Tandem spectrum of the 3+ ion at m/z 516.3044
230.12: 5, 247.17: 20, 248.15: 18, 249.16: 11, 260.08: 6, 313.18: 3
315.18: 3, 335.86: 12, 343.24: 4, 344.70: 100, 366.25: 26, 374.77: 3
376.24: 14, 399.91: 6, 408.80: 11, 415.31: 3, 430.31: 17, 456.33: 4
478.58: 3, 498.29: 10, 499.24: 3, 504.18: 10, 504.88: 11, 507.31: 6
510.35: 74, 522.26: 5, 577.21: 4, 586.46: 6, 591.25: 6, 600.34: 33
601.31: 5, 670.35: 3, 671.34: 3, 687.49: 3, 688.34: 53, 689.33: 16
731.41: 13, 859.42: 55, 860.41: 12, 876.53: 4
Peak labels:
  376.24 y_1 +K(tmt)
  504.18 y_2 +Q
  591.25 y_3 +S
  688.34 y_4 +P
  344.70 y_4 2+
  408.80 y_5 2+ +Q
  600.34 b_4
  731.41 b_5 +M
  366.25 b_5 2+
  859.42 b_6 +Q
  430.31 b_6 2+
  586.46 b_9 2+ +PSQ
  670.35 y_4-H2O
  510.35 precursor-H2O 3+
  601.31 b_4 isotope
  689.33 y_4 isotope
  860.41 b_6 isotope
Proposed peptide: (tmt)-VSALMQPSQK(tmt) (prob. 0.99)
Formula: C62[13C]8H121N15[15N]2O19S
Precursor error: -2.6 ppm
Source protein: Tensin-3 (TNS3, Q68CZ2)
Protein positions: 148-157
Organism: Homo sapiens
Measured neutral mass: 1545.891 Da

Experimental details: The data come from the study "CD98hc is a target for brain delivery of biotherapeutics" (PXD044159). Taxonomy: Homo sapiens. The protein sample was treated with trypsin for digestion. Data were collected with CID fragmentation on Orbitrap Fusion. Low-resolution MS/MS; allow 0.5 m/z on fragment masses.